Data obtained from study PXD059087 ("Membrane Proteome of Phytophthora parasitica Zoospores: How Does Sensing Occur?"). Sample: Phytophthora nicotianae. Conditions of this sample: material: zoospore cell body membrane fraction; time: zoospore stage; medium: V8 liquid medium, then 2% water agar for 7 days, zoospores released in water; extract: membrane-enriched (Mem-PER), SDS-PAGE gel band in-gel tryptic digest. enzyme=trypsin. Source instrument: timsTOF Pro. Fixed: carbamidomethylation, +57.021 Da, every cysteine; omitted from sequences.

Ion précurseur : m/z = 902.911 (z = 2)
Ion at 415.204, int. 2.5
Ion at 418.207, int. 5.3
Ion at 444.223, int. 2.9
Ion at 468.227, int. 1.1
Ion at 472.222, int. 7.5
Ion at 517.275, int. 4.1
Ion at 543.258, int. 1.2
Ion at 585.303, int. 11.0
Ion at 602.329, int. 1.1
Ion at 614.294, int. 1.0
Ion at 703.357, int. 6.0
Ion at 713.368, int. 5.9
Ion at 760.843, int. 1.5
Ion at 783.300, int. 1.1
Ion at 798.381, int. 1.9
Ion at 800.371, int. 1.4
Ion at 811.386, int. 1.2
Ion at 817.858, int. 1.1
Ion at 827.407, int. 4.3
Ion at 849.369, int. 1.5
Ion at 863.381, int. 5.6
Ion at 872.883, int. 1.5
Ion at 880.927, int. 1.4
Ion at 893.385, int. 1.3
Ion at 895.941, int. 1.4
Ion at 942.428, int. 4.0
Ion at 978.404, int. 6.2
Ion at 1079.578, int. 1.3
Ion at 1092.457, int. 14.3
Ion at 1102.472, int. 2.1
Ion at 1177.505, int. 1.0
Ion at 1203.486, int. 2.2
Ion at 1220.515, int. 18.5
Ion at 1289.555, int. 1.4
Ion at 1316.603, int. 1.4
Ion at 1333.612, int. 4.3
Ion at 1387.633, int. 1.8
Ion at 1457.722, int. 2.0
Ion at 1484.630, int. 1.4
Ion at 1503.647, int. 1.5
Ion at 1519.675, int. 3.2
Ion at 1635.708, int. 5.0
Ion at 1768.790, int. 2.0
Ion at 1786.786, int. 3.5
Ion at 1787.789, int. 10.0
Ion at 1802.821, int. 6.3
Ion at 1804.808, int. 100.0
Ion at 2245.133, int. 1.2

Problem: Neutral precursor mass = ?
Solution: M = (m/z − 1.00728) × 2 = 1803.807 Da.

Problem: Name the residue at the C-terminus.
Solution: Arginine, R.

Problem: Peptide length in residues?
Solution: Residue count: 14.

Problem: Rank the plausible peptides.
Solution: AVDWIQNDCWVQDR
Reliability: 0.99

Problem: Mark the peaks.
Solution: precursor+ at 1804.808, y9+ at 1220.515, y8+ at 1092.457, b5+ at 585.303, b4+ at 472.222, y7+ at 978.404, y5+ at 703.357, b6+ at 713.368, y6+ at 863.381, y3+ at 418.207, b7+ at 827.407, y10+ at 1333.612, y4+ at 517.275, b8+ at 942.428, y11+ at 1519.675, a4+ at 444.223, y9-NH3+ at 1203.486, b9+ at 1102.472, b11+ at 1387.633, internal DWIQ at 543.258, y12++ at 817.858

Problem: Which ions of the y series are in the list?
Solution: y3, y4, y5, y6, y7, y8, y9, y10, y11 and y12.

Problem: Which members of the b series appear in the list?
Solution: b4, b5, b6, b7, b8, b9 and b11.